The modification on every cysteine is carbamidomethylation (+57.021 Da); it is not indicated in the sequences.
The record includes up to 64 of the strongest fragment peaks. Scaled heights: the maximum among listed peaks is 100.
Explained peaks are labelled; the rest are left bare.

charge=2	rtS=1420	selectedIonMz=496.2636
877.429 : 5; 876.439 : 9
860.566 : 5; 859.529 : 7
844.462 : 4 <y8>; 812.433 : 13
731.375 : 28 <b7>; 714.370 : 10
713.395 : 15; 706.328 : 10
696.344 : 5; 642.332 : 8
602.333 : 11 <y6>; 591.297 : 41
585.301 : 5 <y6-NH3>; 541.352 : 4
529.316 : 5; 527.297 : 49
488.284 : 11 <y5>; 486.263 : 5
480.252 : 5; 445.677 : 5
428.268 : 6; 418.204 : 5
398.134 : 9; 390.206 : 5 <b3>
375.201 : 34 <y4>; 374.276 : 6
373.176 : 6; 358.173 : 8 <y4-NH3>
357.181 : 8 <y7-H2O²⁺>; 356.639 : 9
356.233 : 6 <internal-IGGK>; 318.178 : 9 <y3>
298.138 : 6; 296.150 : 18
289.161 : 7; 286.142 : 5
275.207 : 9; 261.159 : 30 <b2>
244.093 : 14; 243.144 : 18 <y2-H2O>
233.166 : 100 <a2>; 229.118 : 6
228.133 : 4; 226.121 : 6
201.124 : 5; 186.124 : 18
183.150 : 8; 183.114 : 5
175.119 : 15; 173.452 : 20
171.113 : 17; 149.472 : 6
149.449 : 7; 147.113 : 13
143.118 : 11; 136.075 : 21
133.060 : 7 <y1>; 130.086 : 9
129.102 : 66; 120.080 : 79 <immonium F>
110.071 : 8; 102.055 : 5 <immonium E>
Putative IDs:
* FIENIGGKN [99%]
Molecular formula: C44H70N12O14
Monoisotopic mass: 990.5134 Da
Matched intensity: 40%
Bond coverage: 8 of 8
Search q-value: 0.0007
Protein: Protein-arginine rhamnosyltransferase (HMPREF0397_0607, D5RBM2)
Position in protein: 342-350
Organism: Fusobacterium nucleatum
Measured neutral mass: 990.513 Da

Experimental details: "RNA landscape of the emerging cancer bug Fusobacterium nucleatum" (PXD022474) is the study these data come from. Species: Fusobacterium nucleatum subsp. nucleatum ATCC 23726. Experimental condition: strain: ATCC 23726. Proteins were digested with trypsin. Fragmentation by HCD; spectra measured on Orbitrap Fusion.